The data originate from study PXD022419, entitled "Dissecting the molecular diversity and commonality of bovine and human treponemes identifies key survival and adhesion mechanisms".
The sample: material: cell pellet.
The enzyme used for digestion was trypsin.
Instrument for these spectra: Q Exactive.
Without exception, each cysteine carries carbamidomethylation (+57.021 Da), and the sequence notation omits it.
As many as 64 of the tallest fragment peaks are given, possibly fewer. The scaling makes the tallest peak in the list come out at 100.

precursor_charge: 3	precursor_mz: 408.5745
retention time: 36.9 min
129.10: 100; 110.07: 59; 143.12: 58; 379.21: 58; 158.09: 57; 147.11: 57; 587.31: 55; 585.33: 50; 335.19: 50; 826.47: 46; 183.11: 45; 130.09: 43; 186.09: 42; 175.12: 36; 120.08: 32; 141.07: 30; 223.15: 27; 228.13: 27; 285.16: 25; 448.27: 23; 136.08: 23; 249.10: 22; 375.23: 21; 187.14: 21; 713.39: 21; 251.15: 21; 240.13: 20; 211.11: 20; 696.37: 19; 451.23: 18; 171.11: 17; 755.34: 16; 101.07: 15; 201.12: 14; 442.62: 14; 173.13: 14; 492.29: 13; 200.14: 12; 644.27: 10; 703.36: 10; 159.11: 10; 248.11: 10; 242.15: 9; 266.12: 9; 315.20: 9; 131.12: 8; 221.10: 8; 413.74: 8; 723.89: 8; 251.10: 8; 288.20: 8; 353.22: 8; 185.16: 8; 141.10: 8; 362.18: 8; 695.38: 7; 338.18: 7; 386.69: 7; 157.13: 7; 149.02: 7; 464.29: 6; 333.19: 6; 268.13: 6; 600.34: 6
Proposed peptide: LNAVLQHISTK
Estimated confidence: near certain
Mass error: -1.4 ppm; Explained intensity: 46%; Backbone bonds with an ion: 7 of 10; Precursor neutral mass: 1222.702 Da; Order not fixed by the main ion series: L1-N2, A3-V4, S9-T10
Fragment assignments:
ion	m/z
Imm-Q	101.07
Imm-H	110.07
y1-H2O	129.10
y1-NH3	130.09
y1	147.11
a2	200.14
b2-NH3	211.11
b2	228.13
NAV internal	285.16
y3	335.19
HIS internal	338.18
LQH internal	379.21
y7++	413.74
y4	448.27
LQHI internal	492.29
y5	585.33
y6-H2O	695.38
y6-NH3	696.37
y6	713.39
y7	826.47